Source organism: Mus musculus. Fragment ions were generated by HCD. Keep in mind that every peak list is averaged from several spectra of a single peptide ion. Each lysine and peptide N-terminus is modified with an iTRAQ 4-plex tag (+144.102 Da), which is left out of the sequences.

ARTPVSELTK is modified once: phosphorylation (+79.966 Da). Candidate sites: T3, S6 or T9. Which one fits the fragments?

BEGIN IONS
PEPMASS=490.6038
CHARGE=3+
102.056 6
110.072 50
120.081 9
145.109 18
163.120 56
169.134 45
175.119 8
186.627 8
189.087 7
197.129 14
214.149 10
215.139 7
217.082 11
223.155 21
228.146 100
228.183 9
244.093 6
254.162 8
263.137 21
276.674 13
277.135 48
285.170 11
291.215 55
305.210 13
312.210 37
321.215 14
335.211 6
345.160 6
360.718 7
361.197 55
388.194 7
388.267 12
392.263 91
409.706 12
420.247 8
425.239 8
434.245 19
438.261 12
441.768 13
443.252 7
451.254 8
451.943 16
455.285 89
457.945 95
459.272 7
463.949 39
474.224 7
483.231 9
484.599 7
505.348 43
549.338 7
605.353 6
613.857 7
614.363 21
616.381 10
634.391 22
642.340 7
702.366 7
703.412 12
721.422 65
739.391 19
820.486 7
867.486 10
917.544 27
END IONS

T3, not S6, is consistent with b3^2 at 277.135, y5 at 721.422 and y7 at 917.544. Compatible with b3^2 at 277.135, y2 at 392.263 and y5 at 721.422: T3. Not compatible: T9. The site turns out to be T3: ART(ph)PVSELTK.

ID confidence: 99%
Fragment assignments:
m/z 102.056: immonium E
m/z 145.109: whole tag
m/z 169.134: internal PV-CO
m/z 186.627: b2^2
m/z 189.087: internal SE-CO
m/z 197.129: internal PV
m/z 215.139: internal LT
m/z 217.082: internal SE
m/z 228.146: b3-H3PO4^2
m/z 276.674: b4-H3PO4^2
m/z 277.135: b3^2
m/z 291.215: y1
m/z 392.263: y2
m/z 409.706: b6-H2O^2
m/z 434.245: b7-H3PO4^2
m/z 455.285: b3-H3PO4
m/z 457.945: parent-H3PO4^3
m/z 459.272: y7^2
m/z 474.224: b7-H2O^2
m/z 483.231: b7^2
m/z 484.599: parent-H2O^3
m/z 505.348: y3
m/z 616.381: y4-H2O
m/z 634.391: y4
m/z 703.412: y5-H2O
m/z 721.422: y5
m/z 820.486: y6
m/z 867.486: b7-H3PO4
m/z 917.544: y7